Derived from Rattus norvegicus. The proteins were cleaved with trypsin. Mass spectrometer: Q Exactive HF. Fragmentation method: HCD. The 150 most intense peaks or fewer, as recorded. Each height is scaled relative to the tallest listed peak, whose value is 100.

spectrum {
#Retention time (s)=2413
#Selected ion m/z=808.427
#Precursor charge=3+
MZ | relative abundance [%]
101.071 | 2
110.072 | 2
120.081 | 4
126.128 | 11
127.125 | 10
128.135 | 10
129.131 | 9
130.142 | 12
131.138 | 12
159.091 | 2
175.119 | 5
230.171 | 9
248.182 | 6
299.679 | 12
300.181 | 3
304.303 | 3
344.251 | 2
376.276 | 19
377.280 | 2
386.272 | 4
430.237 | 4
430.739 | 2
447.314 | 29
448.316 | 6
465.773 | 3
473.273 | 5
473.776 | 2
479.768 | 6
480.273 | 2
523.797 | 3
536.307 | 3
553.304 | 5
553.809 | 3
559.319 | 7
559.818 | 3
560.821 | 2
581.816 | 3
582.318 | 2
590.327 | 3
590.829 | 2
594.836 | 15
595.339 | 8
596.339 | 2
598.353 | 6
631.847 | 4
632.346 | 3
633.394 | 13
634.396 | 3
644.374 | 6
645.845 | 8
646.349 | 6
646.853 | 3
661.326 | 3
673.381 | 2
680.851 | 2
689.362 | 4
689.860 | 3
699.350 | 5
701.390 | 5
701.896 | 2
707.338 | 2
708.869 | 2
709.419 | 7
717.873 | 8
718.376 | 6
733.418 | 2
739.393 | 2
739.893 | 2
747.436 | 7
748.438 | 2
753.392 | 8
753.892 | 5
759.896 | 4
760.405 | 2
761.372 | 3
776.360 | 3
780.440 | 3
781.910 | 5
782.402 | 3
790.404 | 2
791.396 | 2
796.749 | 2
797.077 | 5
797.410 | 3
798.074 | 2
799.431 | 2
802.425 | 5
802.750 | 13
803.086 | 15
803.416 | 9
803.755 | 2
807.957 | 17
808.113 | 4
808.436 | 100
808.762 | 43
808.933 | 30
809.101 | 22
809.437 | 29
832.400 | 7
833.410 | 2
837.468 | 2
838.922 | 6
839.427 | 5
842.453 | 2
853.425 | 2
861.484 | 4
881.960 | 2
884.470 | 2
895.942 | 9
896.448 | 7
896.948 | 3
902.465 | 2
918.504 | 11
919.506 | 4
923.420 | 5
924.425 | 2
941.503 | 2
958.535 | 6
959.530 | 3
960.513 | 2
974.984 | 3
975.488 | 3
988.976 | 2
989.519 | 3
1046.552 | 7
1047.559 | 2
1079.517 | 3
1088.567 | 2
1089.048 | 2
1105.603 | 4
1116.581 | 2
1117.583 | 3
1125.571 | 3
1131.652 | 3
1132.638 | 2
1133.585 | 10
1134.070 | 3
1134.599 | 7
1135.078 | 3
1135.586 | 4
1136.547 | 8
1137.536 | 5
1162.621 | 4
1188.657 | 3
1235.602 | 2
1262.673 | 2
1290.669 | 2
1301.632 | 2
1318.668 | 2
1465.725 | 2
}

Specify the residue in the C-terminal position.
Lysine, symbol K.

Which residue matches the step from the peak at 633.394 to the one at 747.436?
The two peaks differ by 114.042; this matches asparagine (N), residue mass 114.043.

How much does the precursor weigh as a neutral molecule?
In daltons, 2422.259, from (m/z − 1.00728) × 3.

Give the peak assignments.
- 376.276: y1 +K[TMT6plex]
- 447.314: y2 +A
- 633.394: y3 +W
- 747.436: y4 +N
- 861.484: y5 +N
- 918.504: y6 +G
- 1046.552: y8 +GA
- 1133.585: y9 +S
- 1318.668: y11 +GQ
- 1465.725: y12 +F
- 386.272: b1 +[TMT6plex]-R
- 598.353: b3 +PD
- 299.679: b3 2+
- 430.237: b5 2+ +NF
- 958.535: b6 +V
- 479.768: b6 2+
- 1105.603: b7 +F
- 553.304: b7 2+
- 1162.621: b8 +G
- 581.816: b8 2+
- 1290.669: b9 +Q
- 645.845: b9 2+
- 689.362: b10 2+ +S
- 717.873: b11 2+ +G
- 753.392: b12 2+ +A
- 781.910: b13 2+ +G
- 838.922: b14 2+ +N
- 895.942: b15 2+ +N
- 988.976: b16 2+ +W
- 1116.581: y9-NH3
- 1301.632: y11-NH3
- 941.503: b6-NH3
- 1088.567: b7-NH3
- 680.851: b10-NH3 2+
- 708.869: b11-H2O 2+
- 802.425: prec-H2O 3+
- 802.750: prec-NH3 3+
- 101.071: Imm-Q
- 120.081: Imm-F
- 159.091: Imm-W
- 230.171: whole tag
- 126.128: reporter ion
- 127.125: reporter ion
- 128.135: reporter ion
- 129.131: reporter ion
- 130.142: reporter ion
- 131.138: reporter ion
- 300.181: b3 2+ 13C
- 377.280: y1 13C
- 430.739: b5 2+ 13C
- 448.316: y2 13C
- 480.273: b6 2+ 13C
- 553.809: b7 2+ 13C
- 582.318: b8 2+ 13C
- 634.396: y3 13C
- 646.349: b9 2+ 13C
- 646.853: b9 2+ 13C2
- 689.860: b10 2+ 13C
- 718.376: b11 2+ 13C
- 748.438: y4 13C
- 753.892: b12 2+ 13C
- 803.086: prec-NH3 3+ 13C
- 803.416: prec-NH3 3+ 13C2
- 803.755: prec-NH3 3+ 13C3
- 839.427: b14 2+ 13C
- 896.448: b15 2+ 13C
- 896.948: b15 2+ 13C2
- 919.506: y6 13C
- 959.530: b6 13C
- 1047.559: y8 13C
- 1117.583: y9-NH3 13C

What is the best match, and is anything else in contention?
[TMT6plex]-RPDNFVFGQSGAGNNWAK[TMT6plex], 0.99

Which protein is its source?
Tubulin beta-4B chain (Tubb4b, Q6P9T8), residues 86 to 103; it is shared, with other genes numbering 6.